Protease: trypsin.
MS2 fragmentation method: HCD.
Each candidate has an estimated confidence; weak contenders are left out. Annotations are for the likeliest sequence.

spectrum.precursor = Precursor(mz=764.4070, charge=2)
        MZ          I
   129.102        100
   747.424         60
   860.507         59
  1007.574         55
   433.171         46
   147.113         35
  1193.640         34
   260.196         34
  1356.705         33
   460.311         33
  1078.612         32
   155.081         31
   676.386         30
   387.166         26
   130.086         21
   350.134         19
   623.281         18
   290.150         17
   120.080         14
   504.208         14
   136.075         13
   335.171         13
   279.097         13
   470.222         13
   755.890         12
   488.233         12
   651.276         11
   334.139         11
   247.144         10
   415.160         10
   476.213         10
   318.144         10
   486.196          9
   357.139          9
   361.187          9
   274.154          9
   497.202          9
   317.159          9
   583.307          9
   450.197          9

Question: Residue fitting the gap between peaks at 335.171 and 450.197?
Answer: The spacing comes out at 115.026. That corresponds to aspartate (D), residue mass 115.027.

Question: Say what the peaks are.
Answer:
* 147.113 = y1
* 260.196 = y2
* 460.311 = y4
* 676.386 = y6
* 747.424 = y7
* 860.507 = y8
* 1007.574 = y9
* 1078.612 = y10
* 1193.640 = y11
* 1356.705 = y12
* 335.171 = b2
* 450.197 = b3
* 129.102 = y1-H2O
* 130.086 = y1-NH3
* 317.159 = b2-H2O
* 318.144 = b2-NH3
* 433.171 = b3-NH3
* 504.208 = b4-NH3
* 651.276 = b5-NH3
* 755.890 = precursor-NH3++
* 279.097 = internal YD
* 334.139 = internal DAF
* 350.134 = internal YDA
* 497.202 = internal YDAF
* 120.080 = F immonium
* 136.075 = Y immonium

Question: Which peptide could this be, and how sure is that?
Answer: [+43.0058]-KYDAFLASESLIK (0.99)